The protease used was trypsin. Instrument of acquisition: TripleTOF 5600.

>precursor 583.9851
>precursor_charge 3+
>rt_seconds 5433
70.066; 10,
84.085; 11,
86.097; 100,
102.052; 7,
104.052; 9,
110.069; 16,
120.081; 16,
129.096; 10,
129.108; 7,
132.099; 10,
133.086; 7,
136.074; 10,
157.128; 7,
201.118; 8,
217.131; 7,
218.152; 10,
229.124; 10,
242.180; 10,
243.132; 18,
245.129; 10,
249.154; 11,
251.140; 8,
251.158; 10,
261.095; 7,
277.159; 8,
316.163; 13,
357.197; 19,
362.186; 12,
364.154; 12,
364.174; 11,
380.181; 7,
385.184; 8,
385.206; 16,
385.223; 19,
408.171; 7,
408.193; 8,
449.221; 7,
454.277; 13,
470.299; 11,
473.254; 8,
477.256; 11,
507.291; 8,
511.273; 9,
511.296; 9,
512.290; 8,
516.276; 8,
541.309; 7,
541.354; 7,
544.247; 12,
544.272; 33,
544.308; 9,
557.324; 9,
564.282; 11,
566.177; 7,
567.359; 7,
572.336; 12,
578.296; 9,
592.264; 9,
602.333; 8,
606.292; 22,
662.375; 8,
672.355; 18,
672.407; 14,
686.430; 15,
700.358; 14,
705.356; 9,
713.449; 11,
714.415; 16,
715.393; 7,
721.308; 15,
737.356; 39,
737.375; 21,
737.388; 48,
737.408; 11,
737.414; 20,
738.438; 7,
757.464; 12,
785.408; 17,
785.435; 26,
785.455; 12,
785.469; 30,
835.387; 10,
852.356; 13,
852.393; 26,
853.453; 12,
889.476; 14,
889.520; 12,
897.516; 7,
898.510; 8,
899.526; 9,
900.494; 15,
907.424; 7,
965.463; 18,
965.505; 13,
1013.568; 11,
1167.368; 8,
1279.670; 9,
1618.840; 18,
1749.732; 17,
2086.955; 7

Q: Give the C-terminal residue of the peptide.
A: Leucine or isoleucine, i.e. L/I.

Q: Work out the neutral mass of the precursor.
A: The neutral mass is 1748.933 Da, from (m/z − 1.00728) × 3.

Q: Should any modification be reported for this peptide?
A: No, none.

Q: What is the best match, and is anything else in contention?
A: {"IKDLPFALDPEHLEL": "near certain"}

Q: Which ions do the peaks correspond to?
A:
70.066: immonium P
86.097: immonium L/I
102.052: immonium E
110.069: immonium H
120.081: immonium F
132.099: y1
242.180: b2
243.132: y2-H2O
316.163: int PFA
470.299: b4
507.291: b9++
511.296: y4
544.272: int PFALD
567.359: b5
578.296: parent-NH3+++
606.292: int PEHLE
686.430: a6
714.415: b6
737.388: y6
757.464: a7
785.455: b7
852.393: y7
898.510: b8
899.526: b8 isotope
965.505: y8
1013.568: b9
1618.840: b14

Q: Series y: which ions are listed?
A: y1, y4, y6, y7 and y8.

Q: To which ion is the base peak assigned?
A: The ion observed at m/z 86.097 is immonium L/I. It represents the immonium ion of leucine or isoleucine.